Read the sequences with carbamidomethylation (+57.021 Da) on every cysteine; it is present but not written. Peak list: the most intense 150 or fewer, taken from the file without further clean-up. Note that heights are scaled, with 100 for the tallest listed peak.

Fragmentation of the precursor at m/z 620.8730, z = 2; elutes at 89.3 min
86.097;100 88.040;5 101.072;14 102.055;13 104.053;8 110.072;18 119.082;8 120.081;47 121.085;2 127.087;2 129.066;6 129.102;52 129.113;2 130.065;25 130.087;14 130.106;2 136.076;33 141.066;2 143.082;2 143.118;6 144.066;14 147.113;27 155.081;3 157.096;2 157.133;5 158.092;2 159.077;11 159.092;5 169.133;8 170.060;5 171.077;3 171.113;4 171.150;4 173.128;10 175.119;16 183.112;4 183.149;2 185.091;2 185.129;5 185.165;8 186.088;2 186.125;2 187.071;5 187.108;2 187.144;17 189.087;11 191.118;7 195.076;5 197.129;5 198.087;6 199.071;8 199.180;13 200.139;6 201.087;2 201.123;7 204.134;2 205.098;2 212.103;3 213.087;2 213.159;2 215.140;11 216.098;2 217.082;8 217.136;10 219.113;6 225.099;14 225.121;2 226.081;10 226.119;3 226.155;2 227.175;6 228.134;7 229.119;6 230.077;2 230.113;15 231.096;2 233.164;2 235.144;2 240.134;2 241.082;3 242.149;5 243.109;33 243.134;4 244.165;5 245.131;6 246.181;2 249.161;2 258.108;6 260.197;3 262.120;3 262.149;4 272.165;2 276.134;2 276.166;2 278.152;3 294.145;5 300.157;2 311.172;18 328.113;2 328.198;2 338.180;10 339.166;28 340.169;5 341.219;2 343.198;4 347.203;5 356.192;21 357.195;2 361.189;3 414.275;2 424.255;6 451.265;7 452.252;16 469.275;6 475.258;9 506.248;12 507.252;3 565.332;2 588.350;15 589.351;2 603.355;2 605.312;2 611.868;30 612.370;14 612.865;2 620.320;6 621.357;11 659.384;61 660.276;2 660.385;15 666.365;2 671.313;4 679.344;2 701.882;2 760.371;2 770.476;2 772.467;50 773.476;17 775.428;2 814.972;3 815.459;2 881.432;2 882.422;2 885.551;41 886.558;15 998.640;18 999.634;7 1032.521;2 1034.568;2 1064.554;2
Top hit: QNILIALQATR
Confidence: confident, 99%
Alternative assignments: none in contention
Bonds covered: 9 of 10; Residues the ladder does not order: Q1-N2
Peaks accounted for: imm L/I (86.097), a1 (101.072), imm R (129.113), int IA-CO (157.133), y1-NH3 (158.092), y1 (175.119), int IA (185.129), int IL-CO (199.180), int NI-CO (200.139), b2-H2O (225.099), b2-NH3 (226.081), int IL (227.175), int NI (228.134), int LQ (242.149), b2 (243.109), y2 (276.166), a3 (328.198), b3-H2O (338.180), b3-NH3 (339.166), b3-NH3 13C (340.169), int NIL (341.219), y3 (347.203), b3 (356.192), b3 13C (357.195), b4-H2O (451.265), b4-NH3 (452.252), b4 (469.275), y4 (475.258), b5-NH3 (565.332), y5 (588.350), y5 13C (589.351), precursor-H2O(2+) (611.868), precursor-H2O(2+) 13C (612.370), y6 (659.384), y6 13C (660.385), y7 (772.467), y7 13C (773.476), y8 (885.551), y8 13C (886.558), y9 (998.640)

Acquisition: Peptides were produced with trypsin as the protease.